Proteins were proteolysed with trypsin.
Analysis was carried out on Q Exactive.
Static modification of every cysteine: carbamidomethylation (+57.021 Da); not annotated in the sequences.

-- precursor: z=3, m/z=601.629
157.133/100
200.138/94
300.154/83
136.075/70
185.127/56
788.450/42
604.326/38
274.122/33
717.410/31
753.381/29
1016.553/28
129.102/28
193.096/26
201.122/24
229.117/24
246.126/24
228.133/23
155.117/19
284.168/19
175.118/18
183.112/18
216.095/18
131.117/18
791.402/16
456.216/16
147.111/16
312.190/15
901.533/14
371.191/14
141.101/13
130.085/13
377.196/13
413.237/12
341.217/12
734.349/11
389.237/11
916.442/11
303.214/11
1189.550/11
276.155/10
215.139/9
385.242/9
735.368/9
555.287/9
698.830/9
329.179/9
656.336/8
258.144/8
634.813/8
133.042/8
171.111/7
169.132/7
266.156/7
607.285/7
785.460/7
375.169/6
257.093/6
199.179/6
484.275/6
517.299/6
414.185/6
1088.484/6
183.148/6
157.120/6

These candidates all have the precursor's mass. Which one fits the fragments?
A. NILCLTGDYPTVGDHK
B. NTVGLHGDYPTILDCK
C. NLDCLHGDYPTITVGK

A. Totals of matched b and y ions: 12 for A, 3 for B and 2 for C.

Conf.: confident
Ions assigned: 147.111 y1, 284.168 y2, 456.216 y4, 555.287 y5, 656.336 y6, 753.381 y7, 377.196 y7^2+, 916.442 y8, 1088.484 y10, 1189.550 y11, 228.133 b2, 341.217 b3, 129.102 y1-H2O, 130.085 y1-NH3, 735.368 y7-H2O, 200.138 a2, 258.144 int TVG, 375.169 int CLT, 133.042 imm. C(cam), 136.075 imm. Y
Further peaks fit a co-eluting peptide: ALDLALSQIEK (2+), giving 185.127 b2, 276.155 y2, 300.154 b3, 389.237 y3, 413.237 b4, 484.275 b5, 604.326 y5, 717.410 y6, 788.450 y7, 901.533 y8, 1016.553 y9